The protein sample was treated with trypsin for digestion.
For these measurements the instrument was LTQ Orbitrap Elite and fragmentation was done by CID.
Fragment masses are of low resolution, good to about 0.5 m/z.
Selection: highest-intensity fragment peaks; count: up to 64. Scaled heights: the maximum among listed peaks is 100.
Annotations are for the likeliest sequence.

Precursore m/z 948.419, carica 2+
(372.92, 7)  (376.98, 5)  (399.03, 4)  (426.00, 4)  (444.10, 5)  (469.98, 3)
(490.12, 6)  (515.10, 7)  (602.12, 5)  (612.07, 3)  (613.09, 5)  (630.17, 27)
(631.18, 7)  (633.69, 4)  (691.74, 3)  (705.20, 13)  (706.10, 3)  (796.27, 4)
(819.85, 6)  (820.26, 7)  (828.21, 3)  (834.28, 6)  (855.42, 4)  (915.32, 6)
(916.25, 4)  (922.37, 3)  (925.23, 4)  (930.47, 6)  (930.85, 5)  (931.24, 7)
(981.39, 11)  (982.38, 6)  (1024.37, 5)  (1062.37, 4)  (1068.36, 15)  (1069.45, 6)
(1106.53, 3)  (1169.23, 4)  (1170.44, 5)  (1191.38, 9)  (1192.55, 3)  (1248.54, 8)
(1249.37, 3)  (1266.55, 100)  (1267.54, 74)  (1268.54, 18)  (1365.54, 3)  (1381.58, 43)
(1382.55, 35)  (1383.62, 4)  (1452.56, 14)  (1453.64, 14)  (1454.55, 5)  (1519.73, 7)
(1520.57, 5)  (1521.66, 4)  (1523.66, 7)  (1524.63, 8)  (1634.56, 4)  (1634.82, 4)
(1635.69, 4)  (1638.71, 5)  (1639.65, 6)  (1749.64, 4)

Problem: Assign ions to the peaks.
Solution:
- 376.98: y3 +DDK
- 490.12: y4 +I
- 705.20: y6 +SQ
- 834.28: y7 +E
- 981.39: y8 +F
- 1068.36: y9 +S
- 1266.55: y11 +PT
- 633.69: y11^2
- 1381.58: y12 +D
- 1452.56: y13 +A
- 1523.66: y14 +A
- 1638.71: y15 +D
- 819.85: y15^2
- 855.42: y16^2 +A
- 372.92: b3 +WAD
- 444.10: b4 +A
- 515.10: b5 +A
- 630.17: b6 +D
- 828.21: b8 +PT
- 915.32: b9 +S
- 1062.37: b10 +F
- 1191.38: b11 +E
- 1519.73: b14 +SQI
- 1634.56: b15 +D
- 1749.64: b16 +D
- 1248.54: y11-H2O
- 426.00: b4-H2O
- 612.07: b6-H2O
- 602.12: a6
- 631.18: b6 M+1
- 706.10: y6 M+1
- 916.25: b9 M+1
- 982.38: y8 M+1
- 1069.45: y9 M+1
- 1192.55: b11 M+1
- 1249.37: y11-H2O M+1
- 1267.54: y11 M+1
- 1382.55: y12 M+1
- 1453.64: y13 M+1
- 1520.57: b14 M+1
- 1639.65: y15 M+1

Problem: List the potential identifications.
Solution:
#1 WADAADPTSFESQIDDK (0.99)

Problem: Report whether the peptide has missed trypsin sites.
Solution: No missed cleavages.

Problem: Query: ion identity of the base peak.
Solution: Peak at m/z 1266.55, assigned y11: the last 11 residues (PTSFESQIDDK), charge 1+.

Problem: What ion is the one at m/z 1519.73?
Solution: m/z 1519.73 is b14: the first 14 residues (WADAADPTSFESQI), charge 1+.